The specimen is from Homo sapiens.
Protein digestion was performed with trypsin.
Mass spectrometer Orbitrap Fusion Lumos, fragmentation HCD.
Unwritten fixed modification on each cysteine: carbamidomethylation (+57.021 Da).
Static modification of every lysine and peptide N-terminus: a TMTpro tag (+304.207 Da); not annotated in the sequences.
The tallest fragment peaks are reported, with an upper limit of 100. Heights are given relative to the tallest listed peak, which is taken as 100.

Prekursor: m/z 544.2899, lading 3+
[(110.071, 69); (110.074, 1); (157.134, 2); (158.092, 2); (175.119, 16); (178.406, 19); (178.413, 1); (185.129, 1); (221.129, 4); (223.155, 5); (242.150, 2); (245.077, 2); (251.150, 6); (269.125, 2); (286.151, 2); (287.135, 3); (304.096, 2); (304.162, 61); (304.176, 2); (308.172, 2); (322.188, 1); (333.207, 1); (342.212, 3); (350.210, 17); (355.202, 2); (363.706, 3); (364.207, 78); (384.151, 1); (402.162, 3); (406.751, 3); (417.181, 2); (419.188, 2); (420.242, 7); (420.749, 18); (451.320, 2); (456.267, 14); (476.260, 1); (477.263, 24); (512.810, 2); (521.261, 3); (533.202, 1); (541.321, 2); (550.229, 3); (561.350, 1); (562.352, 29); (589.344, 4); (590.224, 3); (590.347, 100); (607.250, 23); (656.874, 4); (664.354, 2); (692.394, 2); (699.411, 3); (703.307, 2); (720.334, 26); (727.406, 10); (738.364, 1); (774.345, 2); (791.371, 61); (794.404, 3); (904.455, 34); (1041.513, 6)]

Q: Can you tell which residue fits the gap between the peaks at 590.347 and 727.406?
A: The distance between the peaks is 137.059, which fits the residue mass of histidine (H), 137.059.

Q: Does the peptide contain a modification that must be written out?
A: No modifications to list.

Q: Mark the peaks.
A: 110.071 -> immonium H; 157.134 -> int LA-CO; 158.092 -> y1-NH3; 175.119 -> y1; 185.129 -> int LA; 223.155 -> int IH-CO; 242.150 -> int ALG; 245.077 -> int DE; 251.150 -> int IH; 286.151 -> y2-H2O; 287.135 -> y2-NH3; 304.096 -> int GMD; 304.162 -> y2; 308.172 -> int GIH; 322.188 -> int HLA; 355.202 -> b4-H2O 2+; 364.207 -> b4 2+; 402.162 -> y3-NH3; 417.181 -> int LGMD; 419.188 -> y3; 420.242 -> b1; 420.749 -> b5 2+; 456.267 -> b6 2+; 477.263 -> b2; 512.810 -> b7 2+; 521.261 -> y9 2+; 533.202 -> y4-NH3; 541.321 -> b8 2+; 550.229 -> y4; 562.352 -> a3; 590.224 -> y5-NH3; 590.347 -> b3; 607.250 -> y5; 664.354 -> b10 2+; 699.411 -> a4; 703.307 -> y6-NH3; 720.334 -> y6; 727.406 -> b4; 774.345 -> y7-NH3; 791.371 -> y7; 904.455 -> y8; 1041.513 -> y9

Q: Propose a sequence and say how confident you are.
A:
#1 DGIHLALGMDER [almost certain]

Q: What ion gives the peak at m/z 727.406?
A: The identity of the m/z 727.406 peak is b4: the first 4 residues (DGIH), charge 1+.

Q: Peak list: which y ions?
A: y1, y2, y3, y4, y5, y6, y7, y8 and y9.

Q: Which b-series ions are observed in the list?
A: b1, b2, b3, b4, b5, b6, b7, b8 and b10.